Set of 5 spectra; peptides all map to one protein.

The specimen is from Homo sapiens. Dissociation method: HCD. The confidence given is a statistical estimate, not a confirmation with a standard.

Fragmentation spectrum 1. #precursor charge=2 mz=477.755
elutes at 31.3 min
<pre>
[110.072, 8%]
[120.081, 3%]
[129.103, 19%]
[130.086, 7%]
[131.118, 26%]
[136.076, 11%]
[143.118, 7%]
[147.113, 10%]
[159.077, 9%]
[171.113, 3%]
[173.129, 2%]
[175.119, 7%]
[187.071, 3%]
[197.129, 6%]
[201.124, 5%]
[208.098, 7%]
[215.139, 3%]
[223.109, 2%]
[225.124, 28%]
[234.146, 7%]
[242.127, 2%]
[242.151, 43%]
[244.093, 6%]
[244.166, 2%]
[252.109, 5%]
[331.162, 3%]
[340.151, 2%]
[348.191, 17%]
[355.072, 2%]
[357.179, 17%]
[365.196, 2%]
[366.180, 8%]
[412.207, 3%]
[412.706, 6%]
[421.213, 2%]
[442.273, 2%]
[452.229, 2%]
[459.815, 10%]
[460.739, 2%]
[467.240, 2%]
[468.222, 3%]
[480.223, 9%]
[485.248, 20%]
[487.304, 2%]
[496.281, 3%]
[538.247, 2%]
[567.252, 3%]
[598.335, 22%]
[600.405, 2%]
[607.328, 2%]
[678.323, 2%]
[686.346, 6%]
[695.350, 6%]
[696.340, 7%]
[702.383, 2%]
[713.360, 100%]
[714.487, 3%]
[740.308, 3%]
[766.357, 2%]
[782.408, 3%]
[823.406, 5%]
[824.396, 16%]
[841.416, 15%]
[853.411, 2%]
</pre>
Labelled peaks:
y1 +K 147.113
y2 +S 234.146
y3 +N 348.191
y4 +H 485.248
y5 +L 598.335
y6 +D 713.360
y7 +Q 841.416
y7 2+ 421.213
b2 +IQ 242.151
b3 +D 357.179
b5 +LH 607.328
y1-H2O 129.103
y1-NH3 130.086
y3-NH3 331.162
y4-H2O 467.240
y4-NH3 468.222
y6-H2O 695.350
y6-NH3 696.340
y7-H2O 823.406
y7-NH3 824.396
y7-H2O 2+ 412.207
b2-NH3 225.124
b3-NH3 340.151
internal QD 244.093
internal HN 252.109
internal LHN 365.196
internal DLH 366.180
internal LHNS 452.229
internal DLHN 480.223
immonium H 110.072
Likeliest peptide: IQDLHNSK 99%

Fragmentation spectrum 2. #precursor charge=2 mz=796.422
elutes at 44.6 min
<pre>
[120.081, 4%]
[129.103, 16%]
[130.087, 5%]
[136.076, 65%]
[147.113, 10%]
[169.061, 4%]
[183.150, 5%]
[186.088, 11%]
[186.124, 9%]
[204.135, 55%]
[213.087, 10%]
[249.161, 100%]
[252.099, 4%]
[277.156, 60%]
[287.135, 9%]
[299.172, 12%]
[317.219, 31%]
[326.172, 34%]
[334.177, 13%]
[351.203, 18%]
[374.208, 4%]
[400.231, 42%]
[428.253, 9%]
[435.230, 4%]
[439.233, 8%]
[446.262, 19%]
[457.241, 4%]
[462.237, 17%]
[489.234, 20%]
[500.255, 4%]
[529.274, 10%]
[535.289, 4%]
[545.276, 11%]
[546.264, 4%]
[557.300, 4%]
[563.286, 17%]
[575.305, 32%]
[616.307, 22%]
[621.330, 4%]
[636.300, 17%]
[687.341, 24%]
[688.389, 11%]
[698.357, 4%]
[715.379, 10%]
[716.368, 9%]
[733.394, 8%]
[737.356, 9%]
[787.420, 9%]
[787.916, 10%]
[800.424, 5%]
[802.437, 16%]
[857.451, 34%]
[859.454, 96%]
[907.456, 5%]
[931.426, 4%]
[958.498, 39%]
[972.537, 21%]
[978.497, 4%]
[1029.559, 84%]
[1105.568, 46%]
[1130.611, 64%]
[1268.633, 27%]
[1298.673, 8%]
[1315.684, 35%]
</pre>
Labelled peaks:
y1 +K 147.113
y2 +G 204.135
y3 +L 317.219
y4 +E 446.262
y5 +E 575.305
y6 +I 688.389
y7 +N 802.437
y8 +G 859.454
y9 +L 972.537
y10 +G 1029.559
y11 +T 1130.611
y13 +GQ 1315.684
b2 +YL 277.156
b3 +G 334.177
b4 +Q 462.237
b5 +T 563.286
b7 +GL 733.394
y1-H2O 129.103
y1-NH3 130.087
y2-H2O 186.124
y4-H2O 428.253
y5-H2O 557.300
y12-NH3 2+ 621.330
y13-NH3 1298.673
b5-H2O 545.276
b5-NH3 546.264
b7-H2O 715.379
b7-NH3 716.368
a2 249.161
a5 535.289
p-H2O 2+ 787.420
p-NH3 2+ 787.916
internal GQ 186.088
internal GQT 287.135
internal LGQ 299.172
immonium Y 136.076
Likeliest peptide: YLGQTGLGNIEELGK 99%

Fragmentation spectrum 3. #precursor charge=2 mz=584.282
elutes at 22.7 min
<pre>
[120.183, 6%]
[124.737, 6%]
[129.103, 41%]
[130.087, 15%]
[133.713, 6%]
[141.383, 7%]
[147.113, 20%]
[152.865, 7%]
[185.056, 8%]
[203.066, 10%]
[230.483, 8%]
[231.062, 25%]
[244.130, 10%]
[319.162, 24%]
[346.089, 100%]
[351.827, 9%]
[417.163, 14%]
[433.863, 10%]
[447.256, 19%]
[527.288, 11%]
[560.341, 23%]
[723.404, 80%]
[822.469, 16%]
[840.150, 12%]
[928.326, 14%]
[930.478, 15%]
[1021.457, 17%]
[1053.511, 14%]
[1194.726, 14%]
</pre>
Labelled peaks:
y1 +K 147.113
y3 +GD 319.162
y4 +K 447.256
y5 +I 560.341
y6 +Y 723.404
y7 +V 822.469
b2 +DD 231.062
b3 +D 346.089
b9 1021.457
y1-H2O 129.103
y1-NH3 130.087
y2-H2O 244.130
a2 203.066
Likeliest peptide: DDDVYIKGDK 99%

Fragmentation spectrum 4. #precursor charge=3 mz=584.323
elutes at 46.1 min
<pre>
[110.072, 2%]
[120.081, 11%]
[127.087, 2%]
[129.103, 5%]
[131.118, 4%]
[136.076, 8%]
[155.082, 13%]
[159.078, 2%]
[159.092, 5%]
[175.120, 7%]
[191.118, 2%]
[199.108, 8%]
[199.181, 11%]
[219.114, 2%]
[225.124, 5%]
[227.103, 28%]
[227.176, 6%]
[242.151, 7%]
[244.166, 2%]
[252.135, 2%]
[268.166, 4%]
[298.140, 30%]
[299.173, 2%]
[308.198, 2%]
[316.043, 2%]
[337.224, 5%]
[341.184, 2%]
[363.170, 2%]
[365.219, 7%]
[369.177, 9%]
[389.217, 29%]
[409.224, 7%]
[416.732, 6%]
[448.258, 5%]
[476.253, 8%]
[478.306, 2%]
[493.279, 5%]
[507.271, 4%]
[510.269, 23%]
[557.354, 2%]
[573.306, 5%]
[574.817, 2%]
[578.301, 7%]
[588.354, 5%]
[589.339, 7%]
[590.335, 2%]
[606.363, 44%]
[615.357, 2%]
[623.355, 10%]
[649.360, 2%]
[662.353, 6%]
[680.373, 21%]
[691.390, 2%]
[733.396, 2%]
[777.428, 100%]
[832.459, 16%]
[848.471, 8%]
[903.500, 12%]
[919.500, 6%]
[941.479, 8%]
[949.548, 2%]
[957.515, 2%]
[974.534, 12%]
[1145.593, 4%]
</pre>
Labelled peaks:
y1 +R 175.120
y3 +SF 409.224
y4 +T 510.269
y5 +I 623.355
y6 +G 680.373
y7 +P 777.428
y7 2+ 389.217
y8 +A 848.471
y9 +A 919.500
y11 +PE 1145.593
y11 2+ 573.306
b2 +LQ 242.151
b3 +G 299.173
b5 +PP 493.279
b6 +L 606.363
b8 +PE 832.459
b9 +A 903.500
b10 +A 974.534
b2-NH3 225.124
b5-NH3 476.253
b6-H2O 588.354
b6-NH3 589.339
b10-NH3 957.515
internal GP-CO 127.087
internal GP 155.082
internal PE-CO 199.108
internal PE 227.103
internal GPP 252.135
internal PGI 268.166
internal PEA 298.140
internal PPL 308.198
internal GPPL 365.219
internal PEAA 369.177
immonium F 120.081
Likeliest peptide: LQGPPLPEAAPGITSFR 99%

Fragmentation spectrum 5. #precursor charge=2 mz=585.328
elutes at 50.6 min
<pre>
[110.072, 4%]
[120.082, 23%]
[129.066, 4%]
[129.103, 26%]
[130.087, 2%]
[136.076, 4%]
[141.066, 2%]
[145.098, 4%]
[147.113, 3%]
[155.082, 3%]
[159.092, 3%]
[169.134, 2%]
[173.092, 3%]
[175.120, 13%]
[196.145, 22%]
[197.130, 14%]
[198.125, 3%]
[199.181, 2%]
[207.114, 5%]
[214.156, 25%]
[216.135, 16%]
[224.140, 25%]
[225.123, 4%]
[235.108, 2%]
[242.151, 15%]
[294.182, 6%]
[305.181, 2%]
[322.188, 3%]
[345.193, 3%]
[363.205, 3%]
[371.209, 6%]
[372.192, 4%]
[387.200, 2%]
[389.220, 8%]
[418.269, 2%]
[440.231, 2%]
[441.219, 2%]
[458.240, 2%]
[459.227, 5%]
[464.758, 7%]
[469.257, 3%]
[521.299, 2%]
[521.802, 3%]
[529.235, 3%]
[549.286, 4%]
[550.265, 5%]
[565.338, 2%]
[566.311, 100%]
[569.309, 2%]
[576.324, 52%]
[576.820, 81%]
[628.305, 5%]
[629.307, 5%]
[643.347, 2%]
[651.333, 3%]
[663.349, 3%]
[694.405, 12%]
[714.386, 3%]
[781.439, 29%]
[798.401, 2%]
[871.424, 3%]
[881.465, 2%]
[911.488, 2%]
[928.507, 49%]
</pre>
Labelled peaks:
y1 +R 175.120
y2 +F 322.188
y3 +F 469.257
y4 +P 566.311
y5 +K 694.405
y6 +S 781.439
y7 +F 928.507
y7 2+ 464.758
y8 2+ +L 521.299
b2 +QL 242.151
b3 +F 389.220
y4-NH3 549.286
y7-NH3 911.488
b2-H2O 224.140
b2-NH3 225.123
b3-H2O 371.209
b3-NH3 372.192
b4-H2O 458.240
b4-NH3 459.227
a2 214.156
p-H2O 2+ 576.324
p-NH3 2+ 576.820
internal SK-H2O 198.125
internal FS-CO 207.114
internal SK 216.135
internal FS 235.108
internal FSK-H2O 345.193
internal FSK 363.205
immonium F 120.082
y8 2+ isotope 521.802
Likeliest peptide: QLFSKPFFR 99%

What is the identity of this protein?
Chondroitin sulfate synthase 3 (CHSY3, Q70JA7).

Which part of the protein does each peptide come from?
LQGPPLPEAAPGITSFR (83-99), DDDVYIKGDK (261-270), YLGQTGLGNIEELGK (285-299), IQDLHNSK (379-386), QLFSKPFFR (565-573).

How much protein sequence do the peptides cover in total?
The protein has 882 residues and they cover 59 of them (7%).